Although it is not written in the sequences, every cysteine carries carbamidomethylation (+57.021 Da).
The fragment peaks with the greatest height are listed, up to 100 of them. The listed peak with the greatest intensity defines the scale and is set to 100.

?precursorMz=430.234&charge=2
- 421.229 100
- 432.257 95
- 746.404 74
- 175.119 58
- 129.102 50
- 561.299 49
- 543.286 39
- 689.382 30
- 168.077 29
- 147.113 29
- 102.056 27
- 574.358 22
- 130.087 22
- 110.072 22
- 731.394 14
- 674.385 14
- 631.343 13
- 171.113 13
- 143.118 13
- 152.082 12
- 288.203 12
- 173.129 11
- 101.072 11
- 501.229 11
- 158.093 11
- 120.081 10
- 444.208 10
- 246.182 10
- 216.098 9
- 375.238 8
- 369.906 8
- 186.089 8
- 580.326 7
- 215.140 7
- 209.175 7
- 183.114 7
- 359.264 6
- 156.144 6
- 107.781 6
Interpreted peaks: y1 (175.119), y2 (288.203), y3 (375.238), y4 (432.257), y5 (561.299), y6 (674.385), b2 (186.089), y5-H2O (543.286), b2-H2O (168.077), a1 (101.072), a2 (158.093), precursor-H2O²⁺ (421.229), int GL-CO (143.118), int GL (171.113), E immonium (102.056)
Ranked matches:
* QGLEGSLR - 99%
Molecular formula: C35H62N12O13 | Calculated monoisotopic mass: 858.4559 Da | Backbone bonds with an ion: 6 of 7 | Protein match: Rootletin (CROCC, Q5TZA2) | Position in protein: 802-809 | Order not shown by the fragments: Q1-G2

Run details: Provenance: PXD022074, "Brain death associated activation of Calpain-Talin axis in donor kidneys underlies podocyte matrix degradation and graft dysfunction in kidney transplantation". Derived from Homo sapiens. Experimental condition: run type: fraction series; material: kidney cortex biopsy, pooled; fraction: gel slice 05. The enzyme used for digestion was trypsin. The experiment used Q Exactive HF as its mass spectrometer.